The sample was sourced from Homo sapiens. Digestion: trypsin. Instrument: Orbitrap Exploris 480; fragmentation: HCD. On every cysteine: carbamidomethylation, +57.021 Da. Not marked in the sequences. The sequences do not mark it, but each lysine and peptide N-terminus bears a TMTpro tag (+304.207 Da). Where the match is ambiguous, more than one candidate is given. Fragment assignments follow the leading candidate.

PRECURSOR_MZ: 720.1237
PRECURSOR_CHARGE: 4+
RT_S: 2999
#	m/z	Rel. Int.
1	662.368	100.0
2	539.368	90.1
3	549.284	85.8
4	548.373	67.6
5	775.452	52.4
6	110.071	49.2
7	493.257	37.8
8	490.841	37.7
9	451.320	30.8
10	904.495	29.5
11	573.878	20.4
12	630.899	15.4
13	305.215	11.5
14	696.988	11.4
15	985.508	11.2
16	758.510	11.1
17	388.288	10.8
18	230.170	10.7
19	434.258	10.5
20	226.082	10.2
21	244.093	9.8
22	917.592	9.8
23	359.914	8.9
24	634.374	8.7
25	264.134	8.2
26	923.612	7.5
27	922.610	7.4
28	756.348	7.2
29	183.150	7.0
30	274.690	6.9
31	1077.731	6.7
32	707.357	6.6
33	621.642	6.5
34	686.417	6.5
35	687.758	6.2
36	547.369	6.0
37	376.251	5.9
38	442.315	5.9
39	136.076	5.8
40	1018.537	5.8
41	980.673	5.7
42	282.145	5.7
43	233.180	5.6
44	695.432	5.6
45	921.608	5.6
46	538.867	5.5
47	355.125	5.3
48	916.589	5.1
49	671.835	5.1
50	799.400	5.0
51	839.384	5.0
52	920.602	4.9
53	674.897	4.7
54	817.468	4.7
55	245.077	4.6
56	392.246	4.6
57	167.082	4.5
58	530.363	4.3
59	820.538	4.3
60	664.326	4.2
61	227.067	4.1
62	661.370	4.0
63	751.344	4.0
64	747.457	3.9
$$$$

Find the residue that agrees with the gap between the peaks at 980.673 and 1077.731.
For a gap of 97.058, the match is proline (P), with residue mass 97.053.

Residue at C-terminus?
K, that is, lysine.

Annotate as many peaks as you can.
{"b3+": 662.368, "y4++": 539.368, "b2+": 549.284, "b4+": 775.452, "y3++": 490.841, "y1+": 451.320, "b5+": 904.495, "y5-H3PO4++": 573.878, "y6-H3PO4++": 630.899, "intact tag": 305.215, "b1+": 434.258, "internal EN-H2O": 226.082, "internal EN": 244.093, "y4+++": 359.914, "a3+": 634.374, "y4+": 1077.731, "y2++": 442.315, "b6+": 1018.537, "y3+": 980.673, "internal ED": 245.077, "internal PK": 530.363, "internal ED-H2O": 227.067, "a4+": 747.457}

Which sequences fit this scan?
EDILENEDEQNS(ph)PPKK (confidence 99%)

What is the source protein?
Sister chromatid cohesion protein PDS5 homolog B (PDS5B, Q9NTI5), residues 1272 to 1287.

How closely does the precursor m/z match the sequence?
The m/z calculates to 720.1229, so the error is +1.1 ppm.

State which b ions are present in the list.
b1, b2, b3, b4, b5 and b6.